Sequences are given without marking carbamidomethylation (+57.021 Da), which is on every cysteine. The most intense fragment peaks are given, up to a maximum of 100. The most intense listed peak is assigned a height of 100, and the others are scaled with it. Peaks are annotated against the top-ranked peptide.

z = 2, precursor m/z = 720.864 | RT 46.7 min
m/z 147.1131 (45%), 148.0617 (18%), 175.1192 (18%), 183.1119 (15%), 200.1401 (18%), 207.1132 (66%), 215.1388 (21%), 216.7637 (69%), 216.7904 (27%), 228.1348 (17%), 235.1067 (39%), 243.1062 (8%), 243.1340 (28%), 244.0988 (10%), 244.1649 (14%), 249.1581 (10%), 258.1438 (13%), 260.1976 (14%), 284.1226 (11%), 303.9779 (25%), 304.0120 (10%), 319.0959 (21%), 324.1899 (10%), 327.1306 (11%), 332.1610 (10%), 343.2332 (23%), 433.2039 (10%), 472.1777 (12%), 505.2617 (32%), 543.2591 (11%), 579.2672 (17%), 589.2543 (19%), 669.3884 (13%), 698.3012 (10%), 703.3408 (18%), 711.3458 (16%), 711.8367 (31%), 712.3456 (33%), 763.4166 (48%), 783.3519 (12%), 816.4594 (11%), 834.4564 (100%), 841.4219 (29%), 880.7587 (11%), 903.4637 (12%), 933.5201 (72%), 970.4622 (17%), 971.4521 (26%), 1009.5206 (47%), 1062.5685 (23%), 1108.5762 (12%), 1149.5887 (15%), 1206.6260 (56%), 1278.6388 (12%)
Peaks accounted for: 147.11 -> y1 | 260.20 -> y2 | 763.42 -> y7 | 834.46 -> y8 | 933.52 -> y9 | 1062.57 -> y10 | 1149.59 -> y11 | 1206.63 -> y12 | 235.11 -> b2 | 816.46 -> y8-H2O | 589.25 -> b6-H2O | 207.11 -> a2 | 712.35 -> precursor-NH3 2+ | 258.14 -> int(VAS)
Top candidate: YAGSEVASTSEVLK (confidence 99%)
Theoretical neutral mass: 1439.7144 Da; Cleavages seen: 8 of 13; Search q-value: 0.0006; Protein: von Willebrand factor (VWF, A0AAA9SUN5); Residues: 1366-1379; Taxon: Bos taurus

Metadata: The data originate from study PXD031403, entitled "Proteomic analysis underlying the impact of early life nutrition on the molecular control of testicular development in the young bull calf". Material from Bos taurus was analysed. enzyme=trypsin. Spectra were acquired by HCD fragmentation; the instrument was Q Exactive.